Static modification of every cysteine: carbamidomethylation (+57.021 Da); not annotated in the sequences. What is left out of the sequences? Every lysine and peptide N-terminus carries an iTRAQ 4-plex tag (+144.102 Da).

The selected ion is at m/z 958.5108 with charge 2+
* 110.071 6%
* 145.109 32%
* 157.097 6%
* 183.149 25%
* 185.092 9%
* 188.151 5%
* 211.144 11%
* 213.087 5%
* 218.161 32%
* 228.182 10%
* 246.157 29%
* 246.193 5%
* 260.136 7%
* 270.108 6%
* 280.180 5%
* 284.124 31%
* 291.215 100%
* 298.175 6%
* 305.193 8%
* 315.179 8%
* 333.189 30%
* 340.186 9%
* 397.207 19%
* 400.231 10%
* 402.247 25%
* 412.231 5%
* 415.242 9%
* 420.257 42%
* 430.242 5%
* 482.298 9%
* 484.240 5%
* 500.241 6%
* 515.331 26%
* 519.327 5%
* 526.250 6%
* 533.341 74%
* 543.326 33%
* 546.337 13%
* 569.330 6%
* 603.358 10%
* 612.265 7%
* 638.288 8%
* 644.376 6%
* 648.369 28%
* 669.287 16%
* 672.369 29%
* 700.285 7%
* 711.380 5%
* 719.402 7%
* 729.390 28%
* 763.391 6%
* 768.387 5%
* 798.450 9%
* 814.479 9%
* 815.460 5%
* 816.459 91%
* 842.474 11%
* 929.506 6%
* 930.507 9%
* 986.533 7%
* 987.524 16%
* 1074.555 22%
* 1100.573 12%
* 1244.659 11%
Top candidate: TSPIEGLSGNPADLEK
Reliability: 99%
Calculated mass: 1915.0142 Da
Mass error: -3.7 ppm
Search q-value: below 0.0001
Source protein: Plasma membrane calcium-transporting ATPase 4 (Atp2b4, Q6Q477)
Observed mass: 1915.007 Da
Residues the ladder does not order: none
Labelled peaks:
145.109 cleaved tag
157.097 internal SP-CO
183.149 internal PI-CO
185.092 internal SP
211.144 internal PI
218.161 a1
246.157 b1
284.124 internal PAD
291.215 y1
298.175 internal SPI
305.193 a2
315.179 b2-H2O
333.189 b2
340.186 internal PIE
397.207 internal PIEG
402.247 a3
412.231 b3-H2O
420.257 y2
430.242 b3
515.331 y3-H2O
526.250 internal PADLE
533.341 y3
543.326 b4
644.376 a5
648.369 y4
672.369 b5
711.380 b6-H2O
719.402 y5
729.390 b6
798.450 y6-H2O
814.479 a7
816.459 y6
842.474 b7
929.506 b8
930.507 y7
986.533 b9
987.524 y8
1074.555 y9
1100.573 b10
1244.659 y11

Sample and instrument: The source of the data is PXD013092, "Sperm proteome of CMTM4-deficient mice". Sample: Mus musculus. Sample details: material: sperm; itraq mix: Cmtm4 knockout and wild type. The proteins were cleaved with trypsin. Source instrument: Q Exactive.